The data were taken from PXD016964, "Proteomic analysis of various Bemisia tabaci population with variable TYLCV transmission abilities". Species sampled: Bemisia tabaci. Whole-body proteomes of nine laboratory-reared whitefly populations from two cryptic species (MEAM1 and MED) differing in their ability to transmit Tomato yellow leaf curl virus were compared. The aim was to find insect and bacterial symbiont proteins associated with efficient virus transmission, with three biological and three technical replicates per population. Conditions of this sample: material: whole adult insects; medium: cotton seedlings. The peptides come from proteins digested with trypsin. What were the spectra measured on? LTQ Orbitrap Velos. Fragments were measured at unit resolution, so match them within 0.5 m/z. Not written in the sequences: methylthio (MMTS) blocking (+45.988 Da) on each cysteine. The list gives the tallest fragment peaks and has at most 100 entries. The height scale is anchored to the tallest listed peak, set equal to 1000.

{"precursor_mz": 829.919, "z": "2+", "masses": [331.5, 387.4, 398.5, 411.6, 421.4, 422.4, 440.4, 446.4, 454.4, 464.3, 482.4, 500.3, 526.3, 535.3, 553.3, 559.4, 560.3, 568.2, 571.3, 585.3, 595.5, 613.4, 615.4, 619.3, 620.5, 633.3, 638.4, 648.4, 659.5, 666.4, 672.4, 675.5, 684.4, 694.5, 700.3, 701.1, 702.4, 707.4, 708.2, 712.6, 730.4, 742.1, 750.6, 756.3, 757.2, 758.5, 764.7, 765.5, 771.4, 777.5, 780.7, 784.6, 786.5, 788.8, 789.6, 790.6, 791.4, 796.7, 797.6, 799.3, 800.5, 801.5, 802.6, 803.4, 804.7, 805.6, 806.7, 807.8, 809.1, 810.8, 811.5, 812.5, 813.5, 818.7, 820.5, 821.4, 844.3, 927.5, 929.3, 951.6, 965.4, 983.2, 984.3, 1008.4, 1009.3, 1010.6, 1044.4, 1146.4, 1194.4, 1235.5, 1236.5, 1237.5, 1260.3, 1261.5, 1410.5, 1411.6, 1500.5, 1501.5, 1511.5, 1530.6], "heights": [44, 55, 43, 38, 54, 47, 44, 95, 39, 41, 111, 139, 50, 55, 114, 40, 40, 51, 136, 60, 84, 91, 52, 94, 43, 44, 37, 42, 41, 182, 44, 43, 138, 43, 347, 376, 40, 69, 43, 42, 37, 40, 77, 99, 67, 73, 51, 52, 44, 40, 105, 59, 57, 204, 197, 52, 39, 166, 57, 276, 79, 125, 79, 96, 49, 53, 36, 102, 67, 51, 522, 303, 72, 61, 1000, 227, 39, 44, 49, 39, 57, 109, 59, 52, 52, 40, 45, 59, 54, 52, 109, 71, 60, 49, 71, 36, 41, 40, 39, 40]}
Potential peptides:
1. KGVLNYYLNESETK picked at isotope +1 (40%)
2. something unlisted (60%)
Peak identities: y4 = 464.3, b6 = 675.5, y6 = 707.4, b13++ or y13-H2O++ = 756.3, y7-NH3 = 803.4, b8 = 951.6, y8-H2O = 965.4, y8 = 983.2, y8 M+1 = 984.3, y9 = 1146.4